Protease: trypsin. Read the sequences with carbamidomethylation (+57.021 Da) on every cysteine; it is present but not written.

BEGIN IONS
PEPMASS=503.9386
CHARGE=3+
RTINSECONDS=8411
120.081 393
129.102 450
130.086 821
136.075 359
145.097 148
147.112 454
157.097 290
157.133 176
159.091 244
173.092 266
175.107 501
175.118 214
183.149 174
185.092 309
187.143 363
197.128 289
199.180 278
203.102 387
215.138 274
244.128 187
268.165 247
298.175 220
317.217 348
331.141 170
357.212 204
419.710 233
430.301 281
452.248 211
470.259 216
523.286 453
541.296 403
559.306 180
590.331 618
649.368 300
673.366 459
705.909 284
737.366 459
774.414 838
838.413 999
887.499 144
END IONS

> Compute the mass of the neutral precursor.
Multiplying (m/z − 1.00728) by 3 gives a neutral mass of 1508.794 Da.

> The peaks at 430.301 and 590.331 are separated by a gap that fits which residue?
Delta = 160.030; match: cysteine (C) with carbamidomethylation (residue mass 160.031).

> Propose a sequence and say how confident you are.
{"TTLTAAITM[Oxidation]CLGLK": 0.99}

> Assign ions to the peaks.
y1-H2O (129.102), y1-NH3 (130.086), internal TA-CO (145.097), y1 (147.112), internal TA (173.092), a2 (175.107), b2-H2O (185.092), internal TL-CO (187.143), internal TL-H2O (197.128), b2 (203.102), internal TL (215.138), internal TAA (244.128), b3-H2O (298.175), y3 (317.217), internal CLG (331.141), internal LTAA (357.212), y7^2 (419.710), y4 (430.301), b5-H2O (470.259), b6-H2O (541.296), b6 (559.306), y5 (590.331), y6-CH4SO (673.366), y6 (737.366), y7-CH4SO (774.414), y7 (838.413), y8-CH4SO (887.499)

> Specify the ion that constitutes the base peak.
m/z 838.413, ion y7, the last 7 residues (TMCLGLK), charge 1+.

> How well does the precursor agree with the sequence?
The calculated m/z comes out at 503.9387, for an error of -0.2 ppm.